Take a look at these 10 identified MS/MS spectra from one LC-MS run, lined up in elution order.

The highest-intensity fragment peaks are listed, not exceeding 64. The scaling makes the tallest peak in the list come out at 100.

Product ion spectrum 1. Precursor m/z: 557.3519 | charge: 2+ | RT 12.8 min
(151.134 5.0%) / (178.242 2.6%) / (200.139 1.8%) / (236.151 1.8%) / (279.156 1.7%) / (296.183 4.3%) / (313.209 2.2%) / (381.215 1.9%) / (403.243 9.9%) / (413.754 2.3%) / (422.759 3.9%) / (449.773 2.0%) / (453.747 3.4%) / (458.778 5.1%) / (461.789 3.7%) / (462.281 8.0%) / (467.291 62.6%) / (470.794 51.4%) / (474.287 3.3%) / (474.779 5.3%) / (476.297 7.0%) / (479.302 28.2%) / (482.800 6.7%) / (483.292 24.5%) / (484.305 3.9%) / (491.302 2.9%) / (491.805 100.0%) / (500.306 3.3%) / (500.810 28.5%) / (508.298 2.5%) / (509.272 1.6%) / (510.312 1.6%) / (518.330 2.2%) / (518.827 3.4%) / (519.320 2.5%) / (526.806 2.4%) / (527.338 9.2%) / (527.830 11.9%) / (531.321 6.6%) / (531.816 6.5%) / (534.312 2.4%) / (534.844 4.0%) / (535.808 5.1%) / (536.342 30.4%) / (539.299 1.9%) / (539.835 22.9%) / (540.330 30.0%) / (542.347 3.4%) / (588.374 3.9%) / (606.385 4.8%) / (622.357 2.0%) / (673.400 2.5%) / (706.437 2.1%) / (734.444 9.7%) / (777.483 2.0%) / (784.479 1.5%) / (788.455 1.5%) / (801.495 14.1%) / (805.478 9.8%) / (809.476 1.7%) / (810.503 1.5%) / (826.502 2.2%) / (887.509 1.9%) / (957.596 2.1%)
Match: RRKVSAQRL (99%)
Elemental formula: C46H88N20O12
Bond coverage: 5 of 8
Neutral mass: 1112.689 Da
Identified fragments: 279.156 (y5-NH3^2) | 296.183 (b2-NH3) | 313.209 (b2) | 413.754 (b7^2) | 479.302 (y8^2) | 482.800 (b8-H2O^2) | 483.292 (b8-NH3^2) | 491.805 (b8^2) | 673.400 (y6) | 801.495 (y7) | 809.476 (b7-NH3) | 826.502 (b7) | 957.596 (y8)

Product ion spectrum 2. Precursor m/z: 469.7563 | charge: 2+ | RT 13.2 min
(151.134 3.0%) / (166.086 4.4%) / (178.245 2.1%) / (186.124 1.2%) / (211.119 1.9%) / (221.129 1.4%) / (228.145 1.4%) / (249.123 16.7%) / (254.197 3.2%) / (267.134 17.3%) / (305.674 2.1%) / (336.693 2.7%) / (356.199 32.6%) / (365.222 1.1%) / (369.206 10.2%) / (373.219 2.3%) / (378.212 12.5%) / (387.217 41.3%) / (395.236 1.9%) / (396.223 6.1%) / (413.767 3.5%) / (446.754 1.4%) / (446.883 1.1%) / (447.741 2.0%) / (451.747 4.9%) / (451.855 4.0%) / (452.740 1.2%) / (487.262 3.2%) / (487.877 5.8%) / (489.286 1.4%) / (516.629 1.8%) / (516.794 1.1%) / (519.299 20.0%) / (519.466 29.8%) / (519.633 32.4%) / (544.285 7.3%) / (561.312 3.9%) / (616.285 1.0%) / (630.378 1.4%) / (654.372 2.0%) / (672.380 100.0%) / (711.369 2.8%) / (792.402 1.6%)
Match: ARTGTGKTF (99%)
Elemental formula: C40H67N13O13
Bond coverage: 5 of 8
Neutral mass: 937.498 Da
Identified fragments: 166.086 (y1) | 186.124 (int. GK) | 211.119 (b2-NH3) | 228.145 (b2) | 249.123 (y2-H2O) | 267.134 (y2) | 336.693 (b7^2) | 378.212 (b8-H2O^2) | 387.217 (b8^2) | 487.262 (b5) | 544.285 (b6) | 654.372 (b7-H2O) | 672.380 (b7) | 711.369 (y7)

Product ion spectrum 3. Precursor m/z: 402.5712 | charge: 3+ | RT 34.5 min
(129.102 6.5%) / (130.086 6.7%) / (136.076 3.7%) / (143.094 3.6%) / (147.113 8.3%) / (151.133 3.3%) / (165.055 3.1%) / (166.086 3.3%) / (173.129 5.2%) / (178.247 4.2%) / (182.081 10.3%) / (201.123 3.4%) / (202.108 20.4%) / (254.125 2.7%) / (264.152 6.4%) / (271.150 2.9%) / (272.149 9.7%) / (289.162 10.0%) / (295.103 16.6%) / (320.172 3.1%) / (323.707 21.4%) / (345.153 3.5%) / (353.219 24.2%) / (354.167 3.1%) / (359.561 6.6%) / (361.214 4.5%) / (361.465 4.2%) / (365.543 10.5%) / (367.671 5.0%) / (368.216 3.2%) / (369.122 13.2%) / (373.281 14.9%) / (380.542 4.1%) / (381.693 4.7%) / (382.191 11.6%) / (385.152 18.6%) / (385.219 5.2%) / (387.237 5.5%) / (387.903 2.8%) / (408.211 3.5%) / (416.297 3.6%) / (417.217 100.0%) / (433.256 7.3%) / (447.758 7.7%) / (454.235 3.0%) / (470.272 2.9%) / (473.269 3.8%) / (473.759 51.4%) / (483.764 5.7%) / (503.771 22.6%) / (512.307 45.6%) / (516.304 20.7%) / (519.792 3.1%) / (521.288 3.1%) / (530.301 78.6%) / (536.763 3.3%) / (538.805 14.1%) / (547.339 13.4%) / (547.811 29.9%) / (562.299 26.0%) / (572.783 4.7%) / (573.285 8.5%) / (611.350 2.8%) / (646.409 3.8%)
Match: RREYIDLLK (90%)
Elemental formula: C54H92N16O15
Bond coverage: 3 of 8
Neutral mass: 1204.692 Da
Identified fragments: 129.102 (y1-H2O) | 130.086 (y1-NH3) | 136.076 (Imm-Y) | 147.113 (y1) | 373.281 (y3) | 408.211 (b6-H2O^2) | 417.217 (b6^2) | 473.759 (b7^2) | 530.301 (b8^2)
Likely interfering peptide: RYLEVMRKL, charge 3, m/z 403.24; its peaks: 320.172 (b2) | 416.297 (y3) | 433.256 (b3) | 547.339 (y4) | 562.299 (b4) | 646.409 (y5)

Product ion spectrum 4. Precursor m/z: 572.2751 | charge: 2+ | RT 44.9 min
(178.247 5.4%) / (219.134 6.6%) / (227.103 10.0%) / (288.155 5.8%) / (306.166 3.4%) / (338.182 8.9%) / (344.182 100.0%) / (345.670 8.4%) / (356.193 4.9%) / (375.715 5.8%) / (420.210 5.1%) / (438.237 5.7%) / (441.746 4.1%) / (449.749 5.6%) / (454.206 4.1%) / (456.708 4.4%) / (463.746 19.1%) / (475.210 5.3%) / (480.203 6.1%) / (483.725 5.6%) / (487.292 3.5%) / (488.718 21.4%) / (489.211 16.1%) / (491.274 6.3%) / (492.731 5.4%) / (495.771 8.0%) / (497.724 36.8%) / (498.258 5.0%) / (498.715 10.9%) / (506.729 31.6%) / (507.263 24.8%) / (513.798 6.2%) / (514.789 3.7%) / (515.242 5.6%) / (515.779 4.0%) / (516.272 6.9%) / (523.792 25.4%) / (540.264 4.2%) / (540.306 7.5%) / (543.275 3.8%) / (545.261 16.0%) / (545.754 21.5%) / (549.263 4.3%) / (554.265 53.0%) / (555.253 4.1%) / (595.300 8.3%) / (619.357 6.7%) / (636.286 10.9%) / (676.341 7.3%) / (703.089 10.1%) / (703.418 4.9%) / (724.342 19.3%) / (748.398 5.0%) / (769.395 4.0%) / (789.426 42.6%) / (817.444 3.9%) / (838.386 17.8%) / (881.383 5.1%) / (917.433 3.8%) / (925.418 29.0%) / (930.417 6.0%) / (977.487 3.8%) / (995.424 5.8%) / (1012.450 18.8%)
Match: GRFFSENSSL (99%)
Elemental formula: C50H74N14O17
Bond coverage: 7 of 9
Neutral mass: 1142.536 Da
Identified fragments: 219.134 (y2) | 288.155 (y3-H2O) | 306.166 (y3) | 420.210 (y4) | 454.206 (b8-H2O^2) | 497.724 (b9-H2O^2) | 506.729 (b9^2) | 595.300 (b5) | 636.286 (y6) | 724.342 (b6) | 838.386 (b7) | 925.418 (b8) | 930.417 (y8) | 995.424 (b9-NH3) | 1012.450 (b9)

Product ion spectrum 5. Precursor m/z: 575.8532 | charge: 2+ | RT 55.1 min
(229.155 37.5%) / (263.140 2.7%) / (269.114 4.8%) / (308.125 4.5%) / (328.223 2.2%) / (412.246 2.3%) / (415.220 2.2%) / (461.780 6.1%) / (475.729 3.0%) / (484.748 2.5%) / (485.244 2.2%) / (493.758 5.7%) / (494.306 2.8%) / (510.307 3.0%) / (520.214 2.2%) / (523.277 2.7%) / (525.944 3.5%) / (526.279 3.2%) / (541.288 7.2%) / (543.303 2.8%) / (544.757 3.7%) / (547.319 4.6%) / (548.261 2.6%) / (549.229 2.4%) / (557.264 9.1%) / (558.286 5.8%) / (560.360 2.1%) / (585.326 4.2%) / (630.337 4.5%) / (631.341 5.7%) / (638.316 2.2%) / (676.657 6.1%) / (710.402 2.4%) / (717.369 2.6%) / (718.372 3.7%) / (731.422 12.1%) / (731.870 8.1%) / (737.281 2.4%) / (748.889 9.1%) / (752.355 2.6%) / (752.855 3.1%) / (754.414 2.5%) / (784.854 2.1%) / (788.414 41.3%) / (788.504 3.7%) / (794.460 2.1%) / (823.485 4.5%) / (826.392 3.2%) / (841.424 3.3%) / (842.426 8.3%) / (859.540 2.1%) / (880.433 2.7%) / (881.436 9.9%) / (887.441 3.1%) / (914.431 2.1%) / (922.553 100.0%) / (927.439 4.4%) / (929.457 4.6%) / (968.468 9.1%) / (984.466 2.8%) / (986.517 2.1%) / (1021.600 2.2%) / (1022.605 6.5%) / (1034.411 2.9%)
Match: KYAPLHLVPL (99%)
Elemental formula: C57H91N13O12
Bond coverage: 7 of 9
Neutral mass: 1149.692 Da
Identified fragments: 229.155 (y2) | 328.223 (y3) | 412.246 (b7^2) | 461.780 (b8^2) | 510.307 (b9^2) | 560.360 (int. PLHLV) | 710.402 (b6) | 788.504 (y7) | 823.485 (b7) | 859.540 (y8) | 922.553 (b8) | 1022.605 (y9)

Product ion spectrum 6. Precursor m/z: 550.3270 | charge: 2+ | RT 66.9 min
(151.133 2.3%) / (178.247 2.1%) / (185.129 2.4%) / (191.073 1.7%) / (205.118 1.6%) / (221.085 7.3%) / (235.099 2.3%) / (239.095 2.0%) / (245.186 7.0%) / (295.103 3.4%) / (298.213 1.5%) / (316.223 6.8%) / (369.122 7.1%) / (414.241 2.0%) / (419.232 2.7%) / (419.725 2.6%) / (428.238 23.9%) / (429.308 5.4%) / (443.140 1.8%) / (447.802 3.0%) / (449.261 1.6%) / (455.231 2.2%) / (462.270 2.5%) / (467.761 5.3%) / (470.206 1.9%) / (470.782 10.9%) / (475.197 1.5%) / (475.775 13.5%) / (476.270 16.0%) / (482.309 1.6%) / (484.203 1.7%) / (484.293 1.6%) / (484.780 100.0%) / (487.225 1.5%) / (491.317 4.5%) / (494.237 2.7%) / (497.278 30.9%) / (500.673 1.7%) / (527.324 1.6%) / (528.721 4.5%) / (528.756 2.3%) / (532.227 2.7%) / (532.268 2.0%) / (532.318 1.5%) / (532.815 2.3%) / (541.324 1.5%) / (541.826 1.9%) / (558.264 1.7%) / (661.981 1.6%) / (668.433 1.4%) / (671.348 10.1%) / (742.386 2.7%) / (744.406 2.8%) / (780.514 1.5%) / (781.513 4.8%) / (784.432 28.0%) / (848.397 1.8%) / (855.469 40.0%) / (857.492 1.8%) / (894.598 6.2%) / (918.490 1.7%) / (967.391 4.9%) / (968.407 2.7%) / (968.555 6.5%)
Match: SRNEALIALL (99%)
Elemental formula: C48H86N14O15
Bond coverage: 6 of 9
Neutral mass: 1098.639 Da
Identified fragments: 185.129 (int. AL) | 245.186 (y2) | 298.213 (y3-H2O) | 316.223 (y3) | 419.232 (b8-H2O^2) | 419.725 (b8-NH3^2) | 428.238 (b8^2) | 429.308 (y4) | 475.775 (b9-H2O^2) | 476.270 (b9-NH3^2) | 484.780 (b9^2) | 487.225 (b4) | 541.324 (parent-H2O^2) | 541.826 (parent-H2O^2+i) | 558.264 (b5) | 671.348 (b6) | 784.432 (b7) | 855.469 (b8) | 968.555 (b9)

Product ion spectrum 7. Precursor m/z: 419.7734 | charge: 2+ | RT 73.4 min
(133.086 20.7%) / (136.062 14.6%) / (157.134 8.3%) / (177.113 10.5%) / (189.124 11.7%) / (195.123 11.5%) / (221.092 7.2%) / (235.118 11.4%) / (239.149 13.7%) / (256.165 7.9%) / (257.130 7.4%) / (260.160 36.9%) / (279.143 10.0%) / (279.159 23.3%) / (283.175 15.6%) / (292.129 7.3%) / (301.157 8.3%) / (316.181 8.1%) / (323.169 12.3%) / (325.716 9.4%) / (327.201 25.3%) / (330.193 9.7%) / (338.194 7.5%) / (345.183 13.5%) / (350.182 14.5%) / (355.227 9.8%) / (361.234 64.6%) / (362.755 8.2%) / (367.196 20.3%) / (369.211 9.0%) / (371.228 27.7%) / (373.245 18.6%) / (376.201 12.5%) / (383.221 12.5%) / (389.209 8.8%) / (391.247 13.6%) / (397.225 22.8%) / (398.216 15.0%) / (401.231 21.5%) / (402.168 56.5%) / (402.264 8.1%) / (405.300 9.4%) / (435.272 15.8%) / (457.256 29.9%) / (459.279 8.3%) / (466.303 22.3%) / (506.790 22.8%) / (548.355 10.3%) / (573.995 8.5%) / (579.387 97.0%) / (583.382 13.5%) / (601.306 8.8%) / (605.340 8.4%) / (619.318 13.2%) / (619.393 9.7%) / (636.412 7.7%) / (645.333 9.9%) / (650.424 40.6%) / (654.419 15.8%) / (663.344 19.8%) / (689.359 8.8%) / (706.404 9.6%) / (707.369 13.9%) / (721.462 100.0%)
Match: AIAPIIAAV (99%)
Elemental formula: C40H71N9O10
Bond coverage: 6 of 8
Neutral mass: 837.532 Da
Identified fragments: 157.134 (a2) | 189.124 (y2) | 256.165 (b3) | 260.160 (y3) | 373.245 (y4) | 466.303 (b5) | 579.387 (b6) | 583.382 (y6) | 650.424 (b7) | 654.419 (y7) | 721.462 (b8)

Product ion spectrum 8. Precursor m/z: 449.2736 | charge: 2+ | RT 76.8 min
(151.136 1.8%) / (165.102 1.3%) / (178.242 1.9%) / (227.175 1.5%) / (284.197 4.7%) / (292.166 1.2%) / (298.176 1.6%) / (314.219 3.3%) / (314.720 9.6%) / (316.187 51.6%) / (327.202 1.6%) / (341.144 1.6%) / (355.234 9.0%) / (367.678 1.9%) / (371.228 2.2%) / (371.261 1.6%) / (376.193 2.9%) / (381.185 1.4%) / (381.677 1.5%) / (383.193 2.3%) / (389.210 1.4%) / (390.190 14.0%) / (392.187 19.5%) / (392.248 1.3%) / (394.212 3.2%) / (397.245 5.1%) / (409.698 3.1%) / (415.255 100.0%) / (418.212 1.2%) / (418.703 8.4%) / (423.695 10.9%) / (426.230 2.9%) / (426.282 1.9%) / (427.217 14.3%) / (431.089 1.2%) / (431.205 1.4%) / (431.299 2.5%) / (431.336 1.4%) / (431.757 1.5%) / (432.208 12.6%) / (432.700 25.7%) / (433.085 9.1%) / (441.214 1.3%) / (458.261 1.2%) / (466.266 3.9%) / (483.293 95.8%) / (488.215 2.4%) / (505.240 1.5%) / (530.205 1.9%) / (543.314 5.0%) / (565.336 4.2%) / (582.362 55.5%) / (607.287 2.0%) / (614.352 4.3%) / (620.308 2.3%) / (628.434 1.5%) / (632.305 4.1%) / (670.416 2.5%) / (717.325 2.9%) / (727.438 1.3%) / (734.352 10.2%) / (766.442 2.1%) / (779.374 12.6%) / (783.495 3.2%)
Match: GLLAQVPSL (90%); or ILGAQVPSL (5%)
Elemental formula: C41H72N10O12
Bond coverage: 6 of 8
Neutral mass: 896.533 Da
Identified fragments for the first candidate: 227.175 (int. LL) | 284.197 (b3) | 298.176 (y3-H2O) | 316.187 (y3) | 355.234 (b4) | 397.245 (y4-H2O) | 415.255 (y4) | 466.266 (b5-NH3) | 483.293 (b5) | 543.314 (y5) | 565.336 (b6-NH3) | 582.362 (b6) | 614.352 (y6) | 727.438 (y7) | 766.442 (b8)

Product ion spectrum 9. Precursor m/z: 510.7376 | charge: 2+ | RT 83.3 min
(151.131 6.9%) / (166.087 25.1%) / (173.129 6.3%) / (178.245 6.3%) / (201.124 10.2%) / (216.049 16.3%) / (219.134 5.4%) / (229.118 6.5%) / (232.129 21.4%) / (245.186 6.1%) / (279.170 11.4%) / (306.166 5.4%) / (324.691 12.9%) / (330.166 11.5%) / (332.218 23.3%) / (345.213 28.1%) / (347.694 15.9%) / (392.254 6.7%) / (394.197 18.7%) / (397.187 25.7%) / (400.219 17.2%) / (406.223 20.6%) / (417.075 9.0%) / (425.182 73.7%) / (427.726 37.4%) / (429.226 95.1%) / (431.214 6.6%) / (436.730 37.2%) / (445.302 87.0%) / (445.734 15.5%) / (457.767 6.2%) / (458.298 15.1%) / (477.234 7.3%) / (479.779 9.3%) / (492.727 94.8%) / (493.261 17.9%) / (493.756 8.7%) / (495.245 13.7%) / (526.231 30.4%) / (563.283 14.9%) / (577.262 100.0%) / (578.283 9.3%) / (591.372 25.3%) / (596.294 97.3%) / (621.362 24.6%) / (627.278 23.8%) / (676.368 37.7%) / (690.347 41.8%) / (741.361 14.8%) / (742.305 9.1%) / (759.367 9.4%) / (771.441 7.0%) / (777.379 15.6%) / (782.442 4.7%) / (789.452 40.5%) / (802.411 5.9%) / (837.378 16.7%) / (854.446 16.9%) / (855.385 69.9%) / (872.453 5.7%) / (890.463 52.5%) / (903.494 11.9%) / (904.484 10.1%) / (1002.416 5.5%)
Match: GYGFTTDLF (99%)
Elemental formula: C49H65N9O15
Bond coverage: 5 of 8
Neutral mass: 1019.461 Da
Identified fragments: 166.087 (y1) | 279.170 (y2) | 330.166 (int. TDL) | 394.197 (y3) | 397.187 (a4) | 425.182 (b4) | 431.214 (int. TTDL) | 477.234 (y4-H2O) | 495.245 (y4) | 526.231 (b5) | 578.283 (y5-H2O) | 596.294 (y5) | 627.278 (b6) | 742.305 (b7) | 837.378 (b8-H2O) | 855.385 (b8)
Likely interfering peptide: IQDGYLSLL, charge 2, m/z 511.28; its peaks: 245.186 (y2) | 332.218 (y3) | 445.302 (y4) | 577.262 (b5) | 690.347 (b6) | 777.379 (b7) | 890.463 (b8)

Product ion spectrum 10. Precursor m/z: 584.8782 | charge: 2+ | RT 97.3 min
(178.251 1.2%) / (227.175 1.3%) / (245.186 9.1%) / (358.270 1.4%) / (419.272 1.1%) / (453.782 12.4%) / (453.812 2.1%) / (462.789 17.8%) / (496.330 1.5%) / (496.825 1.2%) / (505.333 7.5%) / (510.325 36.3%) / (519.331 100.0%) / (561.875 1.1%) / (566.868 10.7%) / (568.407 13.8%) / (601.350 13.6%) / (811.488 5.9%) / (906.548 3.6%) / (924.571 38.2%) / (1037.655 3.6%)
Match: MRLSLPLLLL (90%)
Elemental formula: C55H101N13O12S
Bond coverage: 4 of 9
Neutral mass: 1167.742 Da
Identified fragments: 227.175 (y2-H2O) | 245.186 (y2) | 358.270 (y3) | 453.782 (b8-H2O^2) | 462.789 (b8^2) | 510.325 (b9-H2O^2) | 519.331 (b9^2) | 568.407 (y5) | 601.350 (b5) | 811.488 (b7) | 924.571 (b8) | 1037.655 (b9)

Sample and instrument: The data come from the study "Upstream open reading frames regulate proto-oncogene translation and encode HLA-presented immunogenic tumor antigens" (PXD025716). The sample originates from Homo sapiens. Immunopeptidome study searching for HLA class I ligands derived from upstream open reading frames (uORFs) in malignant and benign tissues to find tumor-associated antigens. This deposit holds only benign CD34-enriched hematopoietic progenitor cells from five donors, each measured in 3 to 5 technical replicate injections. Experimental condition: material: CD34-enriched hematopoietic progenitor cells from mobilized blood; clinical group: benign (no hematological malignancy); extract: HLA class I peptides (W6/32 immunoaffinity); method: nano-LC-MS/MS, Orbitrap Fusion Lumos, CID, positive. The peptides under study were measured in the absence of a protease digestion step. Peptide fragmentation: CID.